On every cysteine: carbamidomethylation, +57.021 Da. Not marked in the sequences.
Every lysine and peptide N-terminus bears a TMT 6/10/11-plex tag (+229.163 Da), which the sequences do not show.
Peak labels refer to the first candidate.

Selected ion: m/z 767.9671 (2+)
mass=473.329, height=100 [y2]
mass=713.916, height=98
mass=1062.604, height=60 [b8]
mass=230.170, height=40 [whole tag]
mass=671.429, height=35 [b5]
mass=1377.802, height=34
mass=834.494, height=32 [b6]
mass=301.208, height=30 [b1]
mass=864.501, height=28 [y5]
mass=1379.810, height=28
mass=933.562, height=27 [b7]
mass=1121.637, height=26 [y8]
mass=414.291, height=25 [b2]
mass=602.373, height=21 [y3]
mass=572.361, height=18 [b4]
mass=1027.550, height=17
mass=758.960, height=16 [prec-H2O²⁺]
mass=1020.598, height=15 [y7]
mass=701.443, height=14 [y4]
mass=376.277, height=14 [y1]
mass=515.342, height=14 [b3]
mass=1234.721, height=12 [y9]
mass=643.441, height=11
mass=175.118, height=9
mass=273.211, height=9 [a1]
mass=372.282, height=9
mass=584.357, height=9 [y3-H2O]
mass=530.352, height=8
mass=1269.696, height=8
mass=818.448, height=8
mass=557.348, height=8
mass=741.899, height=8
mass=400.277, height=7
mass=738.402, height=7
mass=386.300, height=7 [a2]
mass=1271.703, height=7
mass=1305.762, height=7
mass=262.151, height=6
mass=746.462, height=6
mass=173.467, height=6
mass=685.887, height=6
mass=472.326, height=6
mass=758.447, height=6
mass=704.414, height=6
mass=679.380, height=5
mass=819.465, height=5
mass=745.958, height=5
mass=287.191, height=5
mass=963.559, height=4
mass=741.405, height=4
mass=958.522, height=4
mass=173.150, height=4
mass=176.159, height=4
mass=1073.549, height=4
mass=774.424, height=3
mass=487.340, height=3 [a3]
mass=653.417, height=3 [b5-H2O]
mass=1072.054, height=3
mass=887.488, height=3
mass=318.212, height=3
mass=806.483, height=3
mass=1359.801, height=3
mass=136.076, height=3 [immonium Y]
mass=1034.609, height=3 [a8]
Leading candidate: AITGVYVQ[Deamidated]PK, secure
PTMs: deamidation on Q8
Theoretical neutral mass: 1533.9172 Da
Mass error: +1.6 ppm
Bonds covered: 9 of 9
Observed mass: 1533.920 Da

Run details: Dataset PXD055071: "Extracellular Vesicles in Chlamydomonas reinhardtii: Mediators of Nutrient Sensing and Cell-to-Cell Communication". The analysed material came from Chlamydomonas reinhardtii. Sample conditions: material: extracellular vesicles from culture medium. Enzymatic digestion was performed using trypsin. Instrument = Orbitrap Fusion; fragmentation = HCD.